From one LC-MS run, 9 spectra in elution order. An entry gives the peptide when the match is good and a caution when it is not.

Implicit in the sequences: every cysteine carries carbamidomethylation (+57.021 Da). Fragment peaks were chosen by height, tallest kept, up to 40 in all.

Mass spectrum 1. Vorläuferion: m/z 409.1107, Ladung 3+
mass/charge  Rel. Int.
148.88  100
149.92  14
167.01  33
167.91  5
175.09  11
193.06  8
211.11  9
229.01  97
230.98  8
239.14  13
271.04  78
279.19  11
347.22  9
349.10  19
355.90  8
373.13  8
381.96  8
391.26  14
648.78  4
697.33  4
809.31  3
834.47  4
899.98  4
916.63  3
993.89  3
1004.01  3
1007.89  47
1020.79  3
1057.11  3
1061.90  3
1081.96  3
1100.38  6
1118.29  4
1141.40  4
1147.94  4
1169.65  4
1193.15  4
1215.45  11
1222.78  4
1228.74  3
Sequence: no reliable match

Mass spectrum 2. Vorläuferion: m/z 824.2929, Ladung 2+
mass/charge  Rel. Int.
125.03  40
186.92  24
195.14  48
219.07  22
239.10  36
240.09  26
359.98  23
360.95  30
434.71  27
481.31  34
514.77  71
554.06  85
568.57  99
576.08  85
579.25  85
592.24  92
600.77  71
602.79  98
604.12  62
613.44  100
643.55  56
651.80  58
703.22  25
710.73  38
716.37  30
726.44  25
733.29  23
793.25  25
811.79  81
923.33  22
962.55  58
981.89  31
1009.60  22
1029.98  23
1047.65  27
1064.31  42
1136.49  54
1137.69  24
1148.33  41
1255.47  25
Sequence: no confident match

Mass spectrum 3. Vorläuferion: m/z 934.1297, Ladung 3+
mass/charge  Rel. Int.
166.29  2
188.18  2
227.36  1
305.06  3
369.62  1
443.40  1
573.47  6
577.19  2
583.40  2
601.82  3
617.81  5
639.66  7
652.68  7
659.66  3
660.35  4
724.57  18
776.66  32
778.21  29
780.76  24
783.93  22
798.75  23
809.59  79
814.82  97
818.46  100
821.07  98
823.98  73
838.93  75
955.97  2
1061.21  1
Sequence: not identified

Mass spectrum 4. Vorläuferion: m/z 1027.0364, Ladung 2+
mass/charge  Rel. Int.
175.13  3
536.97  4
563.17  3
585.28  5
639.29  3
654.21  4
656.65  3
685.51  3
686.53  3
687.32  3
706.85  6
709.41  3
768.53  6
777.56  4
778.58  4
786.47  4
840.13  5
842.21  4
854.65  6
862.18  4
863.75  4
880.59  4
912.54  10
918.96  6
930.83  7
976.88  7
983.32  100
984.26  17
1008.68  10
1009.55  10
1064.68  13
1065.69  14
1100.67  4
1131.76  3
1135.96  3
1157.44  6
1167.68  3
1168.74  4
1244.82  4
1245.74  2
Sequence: unidentified

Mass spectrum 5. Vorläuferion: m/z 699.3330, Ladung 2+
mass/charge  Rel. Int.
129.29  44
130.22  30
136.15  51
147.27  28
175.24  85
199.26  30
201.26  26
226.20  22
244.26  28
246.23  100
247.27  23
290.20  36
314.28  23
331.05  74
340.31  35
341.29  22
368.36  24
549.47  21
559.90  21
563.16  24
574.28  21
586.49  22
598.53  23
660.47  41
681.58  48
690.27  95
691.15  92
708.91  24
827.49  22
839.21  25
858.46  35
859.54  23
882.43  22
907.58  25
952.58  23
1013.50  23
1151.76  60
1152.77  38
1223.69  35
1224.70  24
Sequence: unassigned

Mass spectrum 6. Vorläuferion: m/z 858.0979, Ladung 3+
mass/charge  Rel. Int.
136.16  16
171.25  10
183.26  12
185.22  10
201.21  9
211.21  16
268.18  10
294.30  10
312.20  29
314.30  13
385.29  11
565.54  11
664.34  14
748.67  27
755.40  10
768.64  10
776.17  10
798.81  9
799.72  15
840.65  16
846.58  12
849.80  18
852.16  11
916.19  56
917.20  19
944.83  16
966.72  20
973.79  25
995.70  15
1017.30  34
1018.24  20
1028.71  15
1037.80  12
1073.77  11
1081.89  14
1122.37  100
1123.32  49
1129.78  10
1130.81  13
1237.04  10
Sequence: no peptide assigned

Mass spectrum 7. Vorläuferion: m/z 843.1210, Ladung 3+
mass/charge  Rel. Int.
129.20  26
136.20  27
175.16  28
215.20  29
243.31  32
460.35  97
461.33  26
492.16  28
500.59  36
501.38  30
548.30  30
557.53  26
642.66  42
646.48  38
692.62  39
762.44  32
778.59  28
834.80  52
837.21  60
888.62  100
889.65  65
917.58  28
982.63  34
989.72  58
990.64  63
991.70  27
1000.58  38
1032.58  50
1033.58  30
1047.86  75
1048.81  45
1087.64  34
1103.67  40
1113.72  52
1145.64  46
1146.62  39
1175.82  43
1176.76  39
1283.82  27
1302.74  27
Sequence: RNLAIESDTIIGVIDTGIWPESK
How sure: fairly confident, 90%
Lower-ranked matches: none
Intensity explained: 41%
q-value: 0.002
Order not fixed by the main ion series: R1-N2, L3-T9, I11-G12, T16-I18, P20-K23
Interpreted peaks: a1 or y1-H2O = 129.20; b2 2+ = 136.20; a2 = 243.31; y4 = 460.35; y4 iso1 = 461.33; b10 2+ = 557.53; b12 2+ = 642.66; y5 = 646.48; precursor-H2O 3+ = 837.21; y8 = 917.58; b9 = 1000.58; y9 = 1032.58; y9 iso1 = 1033.58; b10 = 1113.72; y10 = 1145.64; y10 iso1 = 1146.62; b12 = 1283.82

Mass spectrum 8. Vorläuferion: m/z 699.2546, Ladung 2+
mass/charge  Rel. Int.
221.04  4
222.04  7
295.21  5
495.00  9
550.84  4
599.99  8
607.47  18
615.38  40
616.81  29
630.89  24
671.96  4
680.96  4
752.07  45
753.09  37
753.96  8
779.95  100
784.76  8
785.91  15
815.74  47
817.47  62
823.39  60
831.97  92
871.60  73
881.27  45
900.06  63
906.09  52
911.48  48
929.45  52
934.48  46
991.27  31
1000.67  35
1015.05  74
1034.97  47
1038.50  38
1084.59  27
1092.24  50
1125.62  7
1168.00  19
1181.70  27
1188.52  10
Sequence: unknown

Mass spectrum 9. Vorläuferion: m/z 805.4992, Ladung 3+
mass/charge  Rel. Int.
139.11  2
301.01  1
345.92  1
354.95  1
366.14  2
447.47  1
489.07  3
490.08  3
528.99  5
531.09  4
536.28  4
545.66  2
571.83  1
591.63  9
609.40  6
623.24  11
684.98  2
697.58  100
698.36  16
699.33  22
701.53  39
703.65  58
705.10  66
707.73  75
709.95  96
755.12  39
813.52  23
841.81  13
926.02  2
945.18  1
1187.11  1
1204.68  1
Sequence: no confident match

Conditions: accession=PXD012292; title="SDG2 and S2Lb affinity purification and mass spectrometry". Organism of origin: Arabidopsis thaliana. Proteolysis was carried out with trypsin. These spectra were measured on Orbitrap Fusion. The fragment scans are low resolution (about ±0.5 m/z).